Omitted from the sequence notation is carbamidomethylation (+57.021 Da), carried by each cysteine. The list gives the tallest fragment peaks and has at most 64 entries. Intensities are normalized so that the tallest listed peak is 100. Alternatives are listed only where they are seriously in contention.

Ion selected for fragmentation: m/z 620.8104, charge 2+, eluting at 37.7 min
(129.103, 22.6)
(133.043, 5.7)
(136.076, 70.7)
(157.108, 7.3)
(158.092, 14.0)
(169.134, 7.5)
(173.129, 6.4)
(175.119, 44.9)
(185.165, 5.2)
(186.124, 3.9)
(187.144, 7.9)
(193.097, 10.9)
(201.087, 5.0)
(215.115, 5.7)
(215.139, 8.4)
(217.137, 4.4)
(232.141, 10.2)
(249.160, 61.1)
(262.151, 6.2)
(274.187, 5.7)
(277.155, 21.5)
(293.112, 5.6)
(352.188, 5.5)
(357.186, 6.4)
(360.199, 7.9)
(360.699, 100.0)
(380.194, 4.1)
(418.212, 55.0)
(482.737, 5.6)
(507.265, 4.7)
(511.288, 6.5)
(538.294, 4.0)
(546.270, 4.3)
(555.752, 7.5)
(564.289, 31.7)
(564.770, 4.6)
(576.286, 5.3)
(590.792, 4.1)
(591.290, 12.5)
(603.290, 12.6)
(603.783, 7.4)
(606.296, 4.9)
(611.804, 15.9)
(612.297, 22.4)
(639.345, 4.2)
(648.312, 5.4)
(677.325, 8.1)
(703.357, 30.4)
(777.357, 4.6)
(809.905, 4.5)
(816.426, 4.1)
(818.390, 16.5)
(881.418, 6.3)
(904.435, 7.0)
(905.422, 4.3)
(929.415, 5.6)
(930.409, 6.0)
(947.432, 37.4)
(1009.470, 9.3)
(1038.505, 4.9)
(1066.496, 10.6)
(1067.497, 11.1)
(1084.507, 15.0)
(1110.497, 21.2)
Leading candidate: LYEDRGFQGR [0.99]
Modifications: none
Molecular formula: C54H81N17O17
Calculated monoisotopic mass: 1239.5996 Da
Precursor mass error: +5.3 ppm
Matched intensity: 70%
Neutral mass: 1239.606 Da
Interpreted peaks:
- 136.08: Imm-Y
- 157.11: y1-H2O
- 158.09: y1-NH3
- 175.12: y1
- 215.12: y2-NH3
- 232.14: y2
- 249.16: a2
- 277.16: b2
- 293.11: int(YE)
- 352.19: y6-NH3²⁺
- 360.20: y3
- 360.70: y6²⁺
- 418.21: y7²⁺
- 482.74: y8²⁺
- 507.27: y4
- 555.75: y9-NH3²⁺
- 564.29: y5
- 611.80: prec-H2O²⁺
- 612.30: prec-NH3²⁺
- 677.33: b5
- 818.39: y7-NH3
- 881.42: b7
- 947.43: y8-NH3
- 1009.47: b8
- 1038.51: a9
- 1066.50: b9
- 1067.50: b9 iso1
- 1110.50: y9-NH3

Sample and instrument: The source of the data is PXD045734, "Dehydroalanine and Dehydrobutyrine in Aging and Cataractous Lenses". Origin (species): Homo sapiens. The study quantifies dehydroalanine and dehydrobutyrine modifications on human lens proteins as a function of donor age and age-related nuclear cataract. Lenses from donors of different age groups, with or without cataract, were dissected into regions and fractionated by solubility before label-free proteomics. Recorded for this sample: material: lens fiber cells; extract: urea-soluble fraction; lens region: inner nucleus. Peptides were produced with trypsin as the protease. Precursors were fragmented using HCD; instrument: Q Exactive.